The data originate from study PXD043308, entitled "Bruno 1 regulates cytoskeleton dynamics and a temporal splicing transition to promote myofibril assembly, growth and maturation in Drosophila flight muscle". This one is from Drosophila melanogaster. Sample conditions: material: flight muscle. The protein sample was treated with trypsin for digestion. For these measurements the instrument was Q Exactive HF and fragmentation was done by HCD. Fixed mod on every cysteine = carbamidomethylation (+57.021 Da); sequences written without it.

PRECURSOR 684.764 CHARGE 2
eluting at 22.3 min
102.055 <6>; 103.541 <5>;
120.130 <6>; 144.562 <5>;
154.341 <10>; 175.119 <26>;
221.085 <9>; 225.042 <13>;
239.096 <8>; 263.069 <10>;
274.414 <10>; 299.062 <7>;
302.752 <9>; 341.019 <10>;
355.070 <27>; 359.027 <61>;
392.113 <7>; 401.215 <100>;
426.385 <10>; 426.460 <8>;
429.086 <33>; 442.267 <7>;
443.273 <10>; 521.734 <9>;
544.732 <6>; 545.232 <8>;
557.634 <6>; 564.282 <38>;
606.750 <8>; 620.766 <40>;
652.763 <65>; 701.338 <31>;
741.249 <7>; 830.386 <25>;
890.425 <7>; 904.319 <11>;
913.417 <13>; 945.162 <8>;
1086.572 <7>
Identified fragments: immonium E 102.055; y1 175.119; b2 263.069; b3 392.113; y3 401.215; y8-H2O++ 544.732; y4 564.282; prec-CH4SO++ 652.763; y5 701.338; b6-CH4SO 741.249; y6 830.386; b7-CH4SO 904.319; y7-CH4SO 913.417
Call: M[Oxidation]DEM[Oxidation]EHYPER [near certain]
Modified residues: oxidation on M1 and oxidation on M4
Calculated mass: 1367.5122 Da
Share of listed intensity explained: 50%
Backbone bonds with an ion: 7 of 9
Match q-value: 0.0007
Precursor neutral mass: 1367.513 Da
Stretches of unproven order: M1-D2, P8-E9